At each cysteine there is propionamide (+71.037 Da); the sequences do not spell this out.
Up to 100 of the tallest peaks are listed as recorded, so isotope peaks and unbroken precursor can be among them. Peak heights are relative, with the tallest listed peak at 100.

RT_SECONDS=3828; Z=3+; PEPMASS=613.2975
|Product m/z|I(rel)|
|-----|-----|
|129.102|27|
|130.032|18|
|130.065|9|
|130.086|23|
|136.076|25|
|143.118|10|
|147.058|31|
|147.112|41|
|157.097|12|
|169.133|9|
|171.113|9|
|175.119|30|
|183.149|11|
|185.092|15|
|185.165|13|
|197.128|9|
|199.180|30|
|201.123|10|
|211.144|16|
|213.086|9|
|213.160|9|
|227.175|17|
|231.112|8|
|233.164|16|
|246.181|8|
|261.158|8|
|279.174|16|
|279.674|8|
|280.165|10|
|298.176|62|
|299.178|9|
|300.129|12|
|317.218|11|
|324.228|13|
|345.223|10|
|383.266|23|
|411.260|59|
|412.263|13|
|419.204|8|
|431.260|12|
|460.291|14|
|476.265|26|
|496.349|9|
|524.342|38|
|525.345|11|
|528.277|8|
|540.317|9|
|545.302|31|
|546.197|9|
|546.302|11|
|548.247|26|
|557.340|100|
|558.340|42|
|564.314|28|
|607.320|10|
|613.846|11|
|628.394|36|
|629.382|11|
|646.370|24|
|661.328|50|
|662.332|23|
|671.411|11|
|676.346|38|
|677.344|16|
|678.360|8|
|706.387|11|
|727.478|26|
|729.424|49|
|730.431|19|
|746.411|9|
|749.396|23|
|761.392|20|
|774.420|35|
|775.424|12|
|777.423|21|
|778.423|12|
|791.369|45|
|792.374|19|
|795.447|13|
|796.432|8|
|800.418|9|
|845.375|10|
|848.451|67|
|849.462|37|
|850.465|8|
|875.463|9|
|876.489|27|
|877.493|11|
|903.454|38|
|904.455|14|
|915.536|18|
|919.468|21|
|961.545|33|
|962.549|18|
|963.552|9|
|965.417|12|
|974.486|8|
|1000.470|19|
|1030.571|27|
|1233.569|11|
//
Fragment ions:
- 147.11: y(1) +K
- 246.18: y(2) +V
- 317.22: y(3) +A
- 431.26: y(4) +N
- 545.30: y(5) +N
- 676.35: y(6) +M
- 791.37: y(7) +D
- 965.42: y(8) +C
- 185.09: b(2) +SP
- 298.18: b(3) +L
- 411.26: b(4) +I
- 524.34: b(5) +I
- 671.41: b(6) +F
- 129.10: y(1)-H2O
- 130.09: y(1)-NH3
- 528.28: y(5)-NH3
- 280.17: b(3)-H2O
- 157.10: a(2)
- 383.27: a(4)
- 496.35: a(5)
- 300.13: internal-NNA
- 324.23: internal-PLI
- 299.18: b(3) isotope
- 412.26: b(4) isotope
- 525.35: b(5) isotope
- 546.30: y(5) isotope
- 677.34: y(6) isotope
- 792.37: y(7) isotope
Call: SPLIIFSDCDMNNAVK
Reliability: 0.99
Not ruled out: none close
Modified residues: only the fixed ones | Calculated mass: 1836.8750 Da | Cleavages seen: 13 of 15 | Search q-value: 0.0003 | Source protein: 4-trimethylaminobutyraldehyde dehydrogenase (ALDH9A1, P49189) | Protein positions: 259-274 | Residues the ladder does not order: S1-P2, S7-D8
Likely interfering peptide: RFDEILEASDGIM[Oxidation]VAR (3+), giving y(1) 175.12, y(3) 345.22, b(3) 419.20, b(4) 548.25, b(5) 661.33, b(7) 903.45, b(8) 974.49, b(11) 1233.57

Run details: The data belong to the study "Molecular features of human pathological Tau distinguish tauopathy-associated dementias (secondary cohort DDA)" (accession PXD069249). Species: Homo sapiens. Sample conditions: material: brain tissue, Brodmann area 39; extract: sarkosyl-insoluble fraction; clinical group: progressive supranuclear palsy. Enzyme: trypsin. Fragmentation: HCD; instrument: Q Exactive HF.